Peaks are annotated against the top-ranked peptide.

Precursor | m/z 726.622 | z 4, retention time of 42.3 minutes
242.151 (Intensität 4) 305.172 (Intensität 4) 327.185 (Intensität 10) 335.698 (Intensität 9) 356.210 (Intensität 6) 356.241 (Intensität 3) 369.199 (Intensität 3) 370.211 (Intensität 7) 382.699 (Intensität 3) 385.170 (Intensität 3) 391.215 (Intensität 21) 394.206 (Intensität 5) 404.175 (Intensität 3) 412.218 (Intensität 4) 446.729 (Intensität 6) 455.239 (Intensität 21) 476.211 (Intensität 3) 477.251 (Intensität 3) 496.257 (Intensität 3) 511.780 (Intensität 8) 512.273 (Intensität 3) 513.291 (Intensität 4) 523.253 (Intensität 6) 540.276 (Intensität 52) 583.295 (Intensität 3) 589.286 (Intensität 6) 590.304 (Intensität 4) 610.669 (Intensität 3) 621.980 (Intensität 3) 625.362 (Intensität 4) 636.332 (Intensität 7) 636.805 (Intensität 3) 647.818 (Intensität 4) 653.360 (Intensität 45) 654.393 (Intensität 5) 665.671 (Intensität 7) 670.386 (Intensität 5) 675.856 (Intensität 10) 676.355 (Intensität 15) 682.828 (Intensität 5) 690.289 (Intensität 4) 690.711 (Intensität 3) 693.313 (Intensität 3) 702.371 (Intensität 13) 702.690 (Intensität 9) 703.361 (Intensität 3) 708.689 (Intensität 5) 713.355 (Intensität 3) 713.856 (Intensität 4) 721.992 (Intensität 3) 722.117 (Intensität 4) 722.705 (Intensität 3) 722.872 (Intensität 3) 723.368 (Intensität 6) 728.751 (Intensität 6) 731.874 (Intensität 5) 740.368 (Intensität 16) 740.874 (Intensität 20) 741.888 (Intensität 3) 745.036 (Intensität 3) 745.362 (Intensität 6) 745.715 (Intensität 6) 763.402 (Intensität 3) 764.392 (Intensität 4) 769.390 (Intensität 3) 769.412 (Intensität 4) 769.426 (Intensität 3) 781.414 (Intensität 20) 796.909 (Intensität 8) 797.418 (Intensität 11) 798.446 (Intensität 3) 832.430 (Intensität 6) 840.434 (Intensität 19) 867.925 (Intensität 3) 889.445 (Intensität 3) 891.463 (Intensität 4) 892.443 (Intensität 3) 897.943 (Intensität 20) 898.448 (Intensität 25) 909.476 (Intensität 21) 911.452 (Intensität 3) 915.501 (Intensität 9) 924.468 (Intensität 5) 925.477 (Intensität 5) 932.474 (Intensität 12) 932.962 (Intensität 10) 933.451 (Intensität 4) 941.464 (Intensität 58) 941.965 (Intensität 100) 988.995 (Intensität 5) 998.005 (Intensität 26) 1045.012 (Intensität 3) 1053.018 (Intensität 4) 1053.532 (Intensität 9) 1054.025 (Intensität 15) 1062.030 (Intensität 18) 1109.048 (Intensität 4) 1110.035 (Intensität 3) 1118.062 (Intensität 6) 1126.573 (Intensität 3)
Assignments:
| m/z | ion |
|---|---|
| 941.97 | y16^2+i |
| 941.46 | y16^2 |
| 540.28 | b5 |
| 653.36 | b6 |
| 998.01 | y17^2 |
| 898.45 | y15^2+i |
| 909.48 | b8 |
| 781.41 | b7 |
| 740.87 | y12^2+i |
| 897.94 | y15^2 |
| 840.43 | y14^2 |
| 1062.03 | y18^2 |
| 740.37 | y12^2 |
| 1054.03 | y18-17^2+i |
| 676.36 | y11^2+i |
| 932.47 | y7 |
| 797.42 | y13^2+i |
| 675.86 | y11^2 |
| 932.96 | y16-17^2 |
| 1053.53 | y18-17^2 |
| 796.91 | y13^2 |
| 665.67 | y17^3 |
| 636.33 | b6-17 |
| 523.25 | b5-17 |
| 989.00 | y17-18^2 |
| 654.39 | y5 |
| 394.21 | b4-18 |
| 722.12 | p-18^4 |
| 891.46 | b8-18 |
| 1053.02 | y18-18^2 |
| 625.36 | a6 |
| 764.39 | b7-17 |
| 412.22 | b4 |
| 242.15 | int(LQ) |
| 769.43 | y6 |
| 763.40 | b7-18 |
| 889.45 | y15-17^2 |
| 892.44 | b8-17 |
Peptide: PNSLQLQQLSDSLEGTLFYDELHKK (confident)
Explained intensity: 66%
Residues the ladder does not order: P1-L4, G15-F18, E21-K25

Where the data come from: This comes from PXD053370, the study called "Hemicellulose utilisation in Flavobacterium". Species of origin: Flavobacterium sp. F52. Experimental condition: strain: DSM2064 (UW101); material: whole cells; medium: minimal A medium with glucose. For digestion, trypsin was used. Acquisition instrument: Orbitrap Fusion.